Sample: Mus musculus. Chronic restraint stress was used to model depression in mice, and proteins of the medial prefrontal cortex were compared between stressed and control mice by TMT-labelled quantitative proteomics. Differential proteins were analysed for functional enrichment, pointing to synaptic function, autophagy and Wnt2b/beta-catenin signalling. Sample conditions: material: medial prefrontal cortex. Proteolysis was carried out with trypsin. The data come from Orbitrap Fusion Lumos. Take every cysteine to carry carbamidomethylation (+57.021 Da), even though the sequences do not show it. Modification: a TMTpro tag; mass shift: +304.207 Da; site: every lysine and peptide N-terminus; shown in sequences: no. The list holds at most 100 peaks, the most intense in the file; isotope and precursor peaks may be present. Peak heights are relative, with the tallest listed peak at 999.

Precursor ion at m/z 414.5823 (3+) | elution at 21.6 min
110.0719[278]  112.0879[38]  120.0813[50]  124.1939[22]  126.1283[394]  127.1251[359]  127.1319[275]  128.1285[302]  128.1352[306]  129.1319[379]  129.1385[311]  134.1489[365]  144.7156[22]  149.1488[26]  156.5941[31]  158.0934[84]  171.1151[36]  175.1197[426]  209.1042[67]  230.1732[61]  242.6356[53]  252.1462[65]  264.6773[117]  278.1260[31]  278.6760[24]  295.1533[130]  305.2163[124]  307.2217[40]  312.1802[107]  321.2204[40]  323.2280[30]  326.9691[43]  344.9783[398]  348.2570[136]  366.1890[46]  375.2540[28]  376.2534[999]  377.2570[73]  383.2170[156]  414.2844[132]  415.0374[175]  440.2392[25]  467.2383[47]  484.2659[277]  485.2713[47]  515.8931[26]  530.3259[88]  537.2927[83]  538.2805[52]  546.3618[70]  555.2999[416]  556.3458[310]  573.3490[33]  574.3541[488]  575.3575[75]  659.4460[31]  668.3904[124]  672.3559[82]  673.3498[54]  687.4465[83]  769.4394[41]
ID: APTLATAHR
How sure: confident, 99%
PTMs: only the fixed ones | Monoisotopic mass: 1240.7213 Da | Precursor error: +3.1 ppm | Explained intensity: 82% | Cleavages seen: 8 of 8 | Source protein: Large neutral amino acids transporter small subunit 4 (Slc43a2, Q8CGA3) | Protein positions: 2-10 | Precursor neutral mass: 1240.725 Da
Peak annotations:
b1 376.25
b3 574.35
y1 175.12
y5 555.30
reporter ion 126.13
reporter ion 129.13
reporter ion 134.15
reporter ion 127.13
reporter ion 129.14
b3-H2O 556.35
reporter ion 128.14
reporter ion 128.13
imm. H 110.07
y4 484.27
reporter ion 127.13
y3 383.22
a1 348.26
y2-NH3 295.15
y6 668.39
cleaved tag 305.22
y2 312.18
y1-NH3 158.09
y5-H2O 537.29
b4 687.45
b3 M+1 575.36
b1 M+1 377.26
a3 546.36
internal-AH 209.10
y4(2+) 242.64
y5-NH3 538.28
y4-NH3 467.24
y4 M+1 485.27
y3-NH3 366.19
y7 769.44
imm. R-NH3 112.09
a4 659.45
y2(2+) 156.59